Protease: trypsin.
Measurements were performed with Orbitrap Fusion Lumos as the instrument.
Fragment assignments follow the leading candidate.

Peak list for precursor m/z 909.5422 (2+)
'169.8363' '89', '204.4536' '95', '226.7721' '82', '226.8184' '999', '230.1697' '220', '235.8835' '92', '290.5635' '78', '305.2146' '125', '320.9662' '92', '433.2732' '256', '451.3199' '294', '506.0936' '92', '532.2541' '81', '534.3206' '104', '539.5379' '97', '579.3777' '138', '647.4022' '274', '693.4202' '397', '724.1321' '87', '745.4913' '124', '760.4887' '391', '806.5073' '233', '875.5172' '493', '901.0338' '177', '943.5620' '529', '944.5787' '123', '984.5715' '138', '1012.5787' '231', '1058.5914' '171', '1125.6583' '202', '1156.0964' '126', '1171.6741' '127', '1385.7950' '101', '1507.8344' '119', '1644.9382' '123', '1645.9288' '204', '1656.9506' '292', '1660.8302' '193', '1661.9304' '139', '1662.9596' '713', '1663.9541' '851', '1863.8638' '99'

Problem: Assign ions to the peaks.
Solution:
451.3199	y_1
579.3777	y_2
693.4202	y_3
806.5073	y_4
943.5620	y_5
1058.5914	y_6
1171.6741	y_7
1385.7950	y_9
433.2732	b_1
534.3206	b_2
647.4022	b_3
760.4887	b_4
875.5172	b_5
1012.5787	b_6
1125.6583	b_7
901.0338	prec-NH3 2+
305.2146	tag ion

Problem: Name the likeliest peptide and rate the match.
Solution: (+304.21)-QTLIDHLNQK(+304.21)
Chance of being right: 99%

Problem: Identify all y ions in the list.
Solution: y1, y2, y3, y4, y5, y6, y7 and y9.

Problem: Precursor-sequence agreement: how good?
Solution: The calculated m/z equals 909.5401; accordingly, the error equals +2.3 ppm.

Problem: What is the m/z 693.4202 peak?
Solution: The ion observed at m/z 693.4202 is y_3. It represents the last 3 residues (NQK), charge 1+.

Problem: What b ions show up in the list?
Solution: b1, b2, b3, b4, b5, b6 and b7.